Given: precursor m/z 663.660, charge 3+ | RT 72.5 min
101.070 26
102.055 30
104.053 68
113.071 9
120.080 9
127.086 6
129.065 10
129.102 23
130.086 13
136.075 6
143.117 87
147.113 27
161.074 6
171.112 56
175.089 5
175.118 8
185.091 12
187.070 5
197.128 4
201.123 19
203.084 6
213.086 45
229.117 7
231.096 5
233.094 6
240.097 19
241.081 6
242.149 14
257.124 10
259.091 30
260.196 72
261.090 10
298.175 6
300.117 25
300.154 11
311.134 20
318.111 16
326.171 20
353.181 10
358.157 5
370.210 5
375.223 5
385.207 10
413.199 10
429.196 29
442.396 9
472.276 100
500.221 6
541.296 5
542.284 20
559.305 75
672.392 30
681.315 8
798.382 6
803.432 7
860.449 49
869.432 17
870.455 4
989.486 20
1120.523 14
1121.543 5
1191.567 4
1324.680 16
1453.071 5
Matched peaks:
- 101.07: imm Q
- 102.06: imm E
- 104.05: imm M
- 129.10: y1-H2O
- 130.09: y1-NH3
- 143.12: a2
- 147.11: y1
- 171.11: b2
- 175.09: internal AM-CO
- 185.09: internal SP
- 187.07: internal EG
- 201.12: internal LS
- 203.08: internal AM
- 213.09: internal PD
- 229.12: internal VE
- 231.10: internal EE-CO
- 233.09: internal ME-CO
- 241.08: internal EE-H2O
- 242.15: internal IQ
- 257.12: internal QQ
- 259.09: internal EE
- 260.20: y2
- 261.09: internal ME
- 298.18: internal LSP
- 300.12: internal SPD
- 300.15: b3
- 318.11: internal MEG
- 326.17: internal PDI
- 358.16: internal VEE
- 370.21: internal IQQ
- 375.22: y3
- 413.20: internal LSPD
- 429.20: b4
- 472.28: y4
- 541.30: y5-H2O
- 542.28: b5
- 559.31: y5
- 672.39: y6
- 803.43: y7
- 860.45: y8
- 869.43: b8
- 989.49: y9
- 1120.52: y10
- 1191.57: y11
Peptide: AVEEIQQAMEGMLSPDIK [99%]
Chemical formula: C84H141N21O30S2
Monoisotopic mass: 1987.9595 Da
Bonds covered: 15 of 17
Precursor neutral mass: 1987.958 Da

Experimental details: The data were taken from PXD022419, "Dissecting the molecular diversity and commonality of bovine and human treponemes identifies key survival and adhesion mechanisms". Sample conditions: material: cell pellet. Digestion of the proteins employed trypsin. Measured on Q Exactive.